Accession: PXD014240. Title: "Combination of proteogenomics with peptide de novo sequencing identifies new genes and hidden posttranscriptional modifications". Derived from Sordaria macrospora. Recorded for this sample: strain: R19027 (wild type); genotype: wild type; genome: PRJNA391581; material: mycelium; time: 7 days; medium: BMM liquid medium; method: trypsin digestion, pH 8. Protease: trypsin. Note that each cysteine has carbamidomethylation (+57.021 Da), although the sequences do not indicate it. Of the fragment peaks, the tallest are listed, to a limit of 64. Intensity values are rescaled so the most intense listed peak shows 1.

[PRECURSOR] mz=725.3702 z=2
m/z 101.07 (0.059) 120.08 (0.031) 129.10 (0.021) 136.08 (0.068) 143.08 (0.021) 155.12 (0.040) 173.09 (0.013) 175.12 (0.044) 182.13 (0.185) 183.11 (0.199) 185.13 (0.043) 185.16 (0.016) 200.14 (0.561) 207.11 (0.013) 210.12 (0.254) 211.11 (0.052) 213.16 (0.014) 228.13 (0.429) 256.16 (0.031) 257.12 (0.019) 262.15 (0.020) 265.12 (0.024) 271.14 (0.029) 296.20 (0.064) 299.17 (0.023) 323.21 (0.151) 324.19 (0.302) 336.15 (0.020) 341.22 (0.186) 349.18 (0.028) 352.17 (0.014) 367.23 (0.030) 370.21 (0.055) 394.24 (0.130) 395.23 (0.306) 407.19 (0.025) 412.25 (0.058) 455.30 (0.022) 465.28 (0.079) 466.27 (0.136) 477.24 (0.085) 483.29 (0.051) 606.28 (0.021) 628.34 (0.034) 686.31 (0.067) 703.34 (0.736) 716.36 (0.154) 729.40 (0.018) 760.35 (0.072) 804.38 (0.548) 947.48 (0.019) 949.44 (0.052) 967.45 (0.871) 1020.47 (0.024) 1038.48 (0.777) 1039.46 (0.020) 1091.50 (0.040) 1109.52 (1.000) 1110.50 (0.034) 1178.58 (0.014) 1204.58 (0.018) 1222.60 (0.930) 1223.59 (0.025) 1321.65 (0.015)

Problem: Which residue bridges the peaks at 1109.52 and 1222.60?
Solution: The spacing comes out at 113.08. That corresponds to leucine or isoleucine (L/I), residue mass 113.08.

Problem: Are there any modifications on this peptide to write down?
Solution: None to report.

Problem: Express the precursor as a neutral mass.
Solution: The neutral mass is 1448.726 Da, from (m/z − 1.00728) × 2.

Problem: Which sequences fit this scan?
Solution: QVIAAYTPEQSSR (0.99)

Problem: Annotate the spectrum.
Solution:
m/z 175.12: y1
m/z 262.15: y2
m/z 349.18: y3
m/z 477.24: y4
m/z 606.28: y5
m/z 703.34: y6
m/z 352.17: y6(2+)
m/z 804.38: y7
m/z 967.45: y8
m/z 1038.48: y9
m/z 1109.52: y10
m/z 1222.60: y11
m/z 228.13: b2
m/z 341.22: b3
m/z 412.25: b4
m/z 483.29: b5
m/z 686.31: y6-17
m/z 949.44: y8-18
m/z 1020.47: y9-18
m/z 1091.50: y10-18
m/z 1204.58: y11-18
m/z 210.12: b2-18
m/z 211.11: b2-17
m/z 323.21: b3-18
m/z 324.19: b3-17
m/z 394.24: b4-18
m/z 395.23: b4-17
m/z 465.28: b5-18
m/z 466.27: b5-17
m/z 628.34: b6-18
m/z 729.40: b7-18
m/z 101.07: a1
m/z 200.14: a2
m/z 455.30: a5
m/z 716.36: p-18(2+)
m/z 143.08: int(AA)
m/z 185.13: int(IA)
m/z 185.16: int(VI-28)
m/z 213.16: int(VI)
m/z 256.16: int(IAA)
m/z 265.12: int(YT)
m/z 336.15: int(AYT)
m/z 407.19: int(AAYT)
m/z 136.08: Imm-Y